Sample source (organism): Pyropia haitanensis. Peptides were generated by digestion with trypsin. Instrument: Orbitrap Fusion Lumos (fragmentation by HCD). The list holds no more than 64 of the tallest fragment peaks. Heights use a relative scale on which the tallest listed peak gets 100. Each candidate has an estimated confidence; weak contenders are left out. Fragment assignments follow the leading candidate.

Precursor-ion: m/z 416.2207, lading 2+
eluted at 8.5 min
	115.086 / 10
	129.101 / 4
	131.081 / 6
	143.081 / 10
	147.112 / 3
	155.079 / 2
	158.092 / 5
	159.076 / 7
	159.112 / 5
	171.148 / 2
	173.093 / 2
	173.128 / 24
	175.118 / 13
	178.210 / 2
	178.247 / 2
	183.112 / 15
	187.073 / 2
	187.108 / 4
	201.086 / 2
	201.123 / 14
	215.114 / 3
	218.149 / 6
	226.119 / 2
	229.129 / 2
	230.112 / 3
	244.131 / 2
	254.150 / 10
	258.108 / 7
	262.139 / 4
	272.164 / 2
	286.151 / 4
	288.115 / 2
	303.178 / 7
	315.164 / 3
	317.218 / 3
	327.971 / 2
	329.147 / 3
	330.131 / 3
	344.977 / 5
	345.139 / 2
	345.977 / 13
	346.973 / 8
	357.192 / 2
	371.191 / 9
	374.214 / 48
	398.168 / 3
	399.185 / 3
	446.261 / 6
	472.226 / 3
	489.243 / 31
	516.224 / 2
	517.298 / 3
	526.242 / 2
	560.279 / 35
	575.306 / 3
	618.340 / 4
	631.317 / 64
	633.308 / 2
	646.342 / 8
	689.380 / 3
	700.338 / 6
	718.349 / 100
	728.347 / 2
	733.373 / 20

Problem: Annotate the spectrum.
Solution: 175.118: y1 +R; 303.178: y3 +AG; 374.214: y4 +A; 489.243: y5 +D; 560.279: y6 +A; 631.317: y7 +A; 718.349: y8 +S; 201.123: b2 +IS; 272.164: b3 +A; 158.092: y1-17; 215.114: y2-17; 286.151: y3-17; 357.192: y4-17; 700.338: y8-18; 183.112: b2-18; 254.150: b3-18; 173.128: a2; 115.086: int. AA-28; 131.081: int. SA-28; 143.081: int. AA; 159.076: int. SA; 187.073: int. AD; 230.112: int. SAA; 258.108: int. AAD; 329.147: int. AADA; 345.139: int. SAAD

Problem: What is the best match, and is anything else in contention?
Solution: ISAADAAGR (near certain, 99%)

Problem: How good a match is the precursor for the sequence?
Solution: Calculation gives m/z 416.2196, hence an error of +2.7 ppm.

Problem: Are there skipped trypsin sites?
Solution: No.

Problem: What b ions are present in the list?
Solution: b2 and b3.